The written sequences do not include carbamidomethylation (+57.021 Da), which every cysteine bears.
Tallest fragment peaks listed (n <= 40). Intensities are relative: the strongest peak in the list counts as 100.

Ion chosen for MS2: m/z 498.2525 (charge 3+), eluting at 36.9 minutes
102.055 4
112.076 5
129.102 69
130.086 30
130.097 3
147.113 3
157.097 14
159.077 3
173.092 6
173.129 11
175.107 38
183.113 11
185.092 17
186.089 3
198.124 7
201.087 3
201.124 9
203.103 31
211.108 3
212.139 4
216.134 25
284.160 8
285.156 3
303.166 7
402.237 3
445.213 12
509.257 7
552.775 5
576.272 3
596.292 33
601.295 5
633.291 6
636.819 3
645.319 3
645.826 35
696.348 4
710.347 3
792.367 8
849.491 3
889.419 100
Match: TTVSSKPGGCETIR, 99%
Modifications: only the fixed ones
Molecular formula: C60H105N19O23S
Calculated monoisotopic mass: 1491.7351 Da
Precursor mass error: +0.4 ppm
Share of listed intensity explained: 69%
Bonds covered: 7 of 13
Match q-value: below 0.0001
Protein's organism: Rhizobium johnstonii
Residues the ladder does not order: G8-R14
Labelled peaks:
y_8 889.419
a_2 175.107
y_12²⁺ 645.826
y_11²⁺ 596.292
b_2 203.103
int SK 216.134
b_2-H2O 185.092
y_8²⁺ 445.213
int TV-CO 173.129
int TV-H2O 183.113
int TV 201.124
b_3-H2O 284.160
y_7 792.367
y_9²⁺ 509.257
int SSK 303.166
int SK-H2O 198.124
y_10²⁺ 552.775
y_13²⁺ 696.348
immonium E 102.055
int SSK-H2O 285.156
y_12-H2O²⁺ 636.819
int VSSK 402.237

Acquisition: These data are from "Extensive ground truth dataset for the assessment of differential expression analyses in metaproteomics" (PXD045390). Protease: trypsin. Run on Orbitrap Exploris 480, fragmented with HCD.